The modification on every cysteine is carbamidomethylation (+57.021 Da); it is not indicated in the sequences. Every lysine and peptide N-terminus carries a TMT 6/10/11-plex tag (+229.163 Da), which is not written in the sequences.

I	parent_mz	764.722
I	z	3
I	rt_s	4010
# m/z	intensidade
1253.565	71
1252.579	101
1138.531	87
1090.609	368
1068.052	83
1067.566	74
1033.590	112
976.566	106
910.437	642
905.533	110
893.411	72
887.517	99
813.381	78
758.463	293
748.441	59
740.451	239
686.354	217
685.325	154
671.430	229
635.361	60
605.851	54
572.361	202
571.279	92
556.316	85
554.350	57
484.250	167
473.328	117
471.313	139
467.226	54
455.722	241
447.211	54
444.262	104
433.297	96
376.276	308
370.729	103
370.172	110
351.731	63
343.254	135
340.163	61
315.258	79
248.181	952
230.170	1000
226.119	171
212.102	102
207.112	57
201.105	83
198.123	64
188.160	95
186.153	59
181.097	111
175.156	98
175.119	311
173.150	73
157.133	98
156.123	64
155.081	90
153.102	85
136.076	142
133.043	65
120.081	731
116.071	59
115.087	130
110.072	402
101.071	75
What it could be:
1) IQTVSFAGGPM[Oxidation]PQNSPMER: 45%
2) IQTVSFAGGPMPQNSPM[Oxidation]ER: 40%
Same sequence; the site is what is uncertain.
Observed mass: 2291.144 Da
Identified fragments, assuming the first: 230.17: tag ion, 120.08: imm(F), 1090.61: b9, 175.12: y1, 758.46: b5, 740.45: b5-H2O, 671.43: b4, 572.36: b3, 471.31: b2, 343.25: b1, 1033.59: b8, 905.53: b6, 976.57: b7, 212.10: internal GGP, 1252.58: y12-CH4SO, 887.52: b6-H2O, 1138.53: y10-CH4SO, 315.26: a1, 101.07: imm(Q), 340.16: internal PQN, 554.35: b3-H2O

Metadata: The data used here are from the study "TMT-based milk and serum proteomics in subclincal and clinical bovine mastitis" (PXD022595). The biological source of the sample is Bos taurus. Sample details: material: serum. Digestion of the proteins employed trypsin. The mass spectrometer used for acquisition was Q Exactive.